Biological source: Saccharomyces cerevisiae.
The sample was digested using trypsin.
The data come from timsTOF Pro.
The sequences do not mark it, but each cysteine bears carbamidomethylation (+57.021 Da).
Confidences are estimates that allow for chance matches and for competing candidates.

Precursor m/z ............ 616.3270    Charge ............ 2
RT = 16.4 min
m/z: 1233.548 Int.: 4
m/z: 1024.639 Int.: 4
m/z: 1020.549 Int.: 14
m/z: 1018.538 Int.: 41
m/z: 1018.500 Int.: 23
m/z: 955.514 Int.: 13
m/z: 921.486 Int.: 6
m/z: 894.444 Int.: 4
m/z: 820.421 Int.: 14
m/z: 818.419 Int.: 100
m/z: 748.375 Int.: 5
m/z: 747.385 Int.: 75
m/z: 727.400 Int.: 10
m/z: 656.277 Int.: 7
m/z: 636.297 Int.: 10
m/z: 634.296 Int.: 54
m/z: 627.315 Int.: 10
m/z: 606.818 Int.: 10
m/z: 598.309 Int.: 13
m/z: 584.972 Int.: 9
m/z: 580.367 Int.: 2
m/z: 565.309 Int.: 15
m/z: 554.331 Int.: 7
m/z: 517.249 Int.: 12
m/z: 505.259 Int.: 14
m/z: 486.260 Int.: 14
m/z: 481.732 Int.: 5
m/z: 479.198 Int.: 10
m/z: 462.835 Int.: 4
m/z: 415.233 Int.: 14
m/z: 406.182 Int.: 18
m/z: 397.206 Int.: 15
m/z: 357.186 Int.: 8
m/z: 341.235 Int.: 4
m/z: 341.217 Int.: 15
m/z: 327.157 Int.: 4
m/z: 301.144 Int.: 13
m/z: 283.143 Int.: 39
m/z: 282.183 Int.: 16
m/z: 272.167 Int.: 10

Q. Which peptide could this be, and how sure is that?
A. NVSLAIEMAQR
Certainty: high, 99%

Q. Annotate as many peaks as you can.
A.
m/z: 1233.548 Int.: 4 ?
m/z: 1024.639 Int.: 4 ?
m/z: 1020.549 Int.: 14 ?
m/z: 1018.538 Int.: 41 y9
m/z: 1018.500 Int.: 23 ?
m/z: 955.514 Int.: 13 ?
m/z: 921.486 Int.: 6 ?
m/z: 894.444 Int.: 4 ?
m/z: 820.421 Int.: 14 ?
m/z: 818.419 Int.: 100 y7
m/z: 748.375 Int.: 5 ?
m/z: 747.385 Int.: 75 y6
m/z: 727.400 Int.: 10 b7
m/z: 656.277 Int.: 7 ?
m/z: 636.297 Int.: 10 ?
m/z: 634.296 Int.: 54 y5
m/z: 627.315 Int.: 10 ?
m/z: 606.818 Int.: 10 ?
m/z: 598.309 Int.: 13 ?
m/z: 584.972 Int.: 9 ?
m/z: 580.367 Int.: 2 ?
m/z: 565.309 Int.: 15 ?
m/z: 554.331 Int.: 7 ?
m/z: 517.249 Int.: 12 ?
m/z: 505.259 Int.: 14 y4
m/z: 486.260 Int.: 14 ?
m/z: 481.732 Int.: 5 ?
m/z: 479.198 Int.: 10 ?
m/z: 462.835 Int.: 4 ?
m/z: 415.233 Int.: 14 ?
m/z: 406.182 Int.: 18 ?
m/z: 397.206 Int.: 15 b4-NH3
m/z: 357.186 Int.: 8 y3-NH3
m/z: 341.235 Int.: 4 ?
m/z: 341.217 Int.: 15 ?
m/z: 327.157 Int.: 4 ?
m/z: 301.144 Int.: 13 ?
m/z: 283.143 Int.: 39 b3-H2O
m/z: 282.183 Int.: 16 ?
m/z: 272.167 Int.: 10 ?

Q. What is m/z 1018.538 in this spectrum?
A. Assignment for m/z 1018.538: y9, i.e. the last 9 residues (SLAIEMAQR), charge 1+.